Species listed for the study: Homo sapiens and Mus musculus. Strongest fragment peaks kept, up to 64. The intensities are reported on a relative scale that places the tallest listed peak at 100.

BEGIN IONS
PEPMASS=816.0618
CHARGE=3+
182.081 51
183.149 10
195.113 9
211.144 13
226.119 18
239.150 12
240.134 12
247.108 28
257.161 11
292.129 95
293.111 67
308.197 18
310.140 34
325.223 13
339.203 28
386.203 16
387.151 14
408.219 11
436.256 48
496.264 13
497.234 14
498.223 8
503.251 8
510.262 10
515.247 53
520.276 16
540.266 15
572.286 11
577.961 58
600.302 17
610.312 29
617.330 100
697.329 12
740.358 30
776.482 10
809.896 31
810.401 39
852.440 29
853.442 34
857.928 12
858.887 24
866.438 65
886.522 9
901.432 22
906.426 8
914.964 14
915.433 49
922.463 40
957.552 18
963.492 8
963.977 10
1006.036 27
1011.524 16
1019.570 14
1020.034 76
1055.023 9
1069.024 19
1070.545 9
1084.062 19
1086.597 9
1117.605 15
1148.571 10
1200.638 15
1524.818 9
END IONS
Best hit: KQEEPQLS[Phospho]PENEARLPPLQY
Probability: 99%
Modified residues: phosphorylation on S8
Formula: C104H165N28O38P
Calculated monoisotopic mass: 2445.1577 Da
Precursor mass error: +2.4 ppm
Stretches of unproven order: K1-Q2, P5-Q6, S8-E10, P17-L18
Peaks accounted for:
ion	m/z
y1	182.081
int(LP-CO)	183.149
int(PP)	195.113
int(LP)	211.144
int(PQ)	226.119
b2-H2O	239.150
b2-NH3	240.134
b2	257.161
y2-H2O	292.129
y2-NH3	293.111
int(LPP)	308.197
y2	310.140
int(PQL)	339.203
b3	386.203
int(QEE)	387.151
int(PPLQ)	436.256
b4-H2O	497.234
b4-NH3	498.223
y4-NH3	503.251
b9-H3PO4²⁺	510.262
b4	515.247
y4	520.276
y5-NH3	600.302
y5	617.330
int(PENEAR)	697.329
b6	740.358
b14-H3PO4²⁺	809.896
b14-H3PO4²⁺ isotope	810.401
b7	853.442
b14²⁺	858.887
b15-H3PO4²⁺	866.438
y7	886.522
b15-H2O²⁺	906.426
b16-H3PO4²⁺	914.964
b15²⁺	915.433
b8-H3PO4	922.463
y8	957.552
b17-H3PO4²⁺	963.492
b18-H3PO4²⁺	1020.034
b18²⁺	1069.024
b19-H3PO4²⁺	1084.062
y9	1086.597
y10	1200.638